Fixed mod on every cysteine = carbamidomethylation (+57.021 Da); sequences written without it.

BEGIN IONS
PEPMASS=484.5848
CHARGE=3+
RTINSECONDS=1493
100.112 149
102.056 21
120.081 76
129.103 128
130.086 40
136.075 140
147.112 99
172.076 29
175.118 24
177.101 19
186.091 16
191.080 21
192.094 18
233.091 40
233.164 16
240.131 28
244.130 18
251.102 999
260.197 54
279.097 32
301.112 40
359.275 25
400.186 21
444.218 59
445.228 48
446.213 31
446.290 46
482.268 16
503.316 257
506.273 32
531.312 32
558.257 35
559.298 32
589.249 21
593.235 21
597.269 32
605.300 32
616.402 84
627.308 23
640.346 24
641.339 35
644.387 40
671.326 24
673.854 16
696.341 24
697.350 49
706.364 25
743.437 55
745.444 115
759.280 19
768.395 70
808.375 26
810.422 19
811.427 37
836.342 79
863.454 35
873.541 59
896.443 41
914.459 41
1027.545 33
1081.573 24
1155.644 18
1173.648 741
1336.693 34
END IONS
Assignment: DYGNEKEIGSVLK
Probability correct: 99%
Elemental formula: C63H102N16O23
Calculated mass: 1450.7304 Da
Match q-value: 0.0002
Taxon: Cucumis melo
Interpreted peaks: 102.056 = imm(E) | 129.103 = y1-H2O | 130.086 = y1-NH3 | 136.075 = imm(Y) | 147.112 = y1 | 244.130 = internal GSV | 251.102 = a2 | 260.197 = y2 | 279.097 = b2 | 301.112 = internal GNE | 446.290 = y4 | 503.316 = y5 | 616.402 = y6 | 745.444 = y7 | 836.342 = b7 | 873.541 = y8 | 1155.644 = y11-H2O | 1173.648 = y11 | 1336.693 = y12

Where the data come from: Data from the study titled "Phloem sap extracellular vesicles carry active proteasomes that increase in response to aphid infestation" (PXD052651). The sample originates from Cucumis melo var. momordica. Experimental condition: material: phloem sap extracellular vesicles. Enzymatic digestion was performed using trypsin. Data acquired on TripleTOF 5600.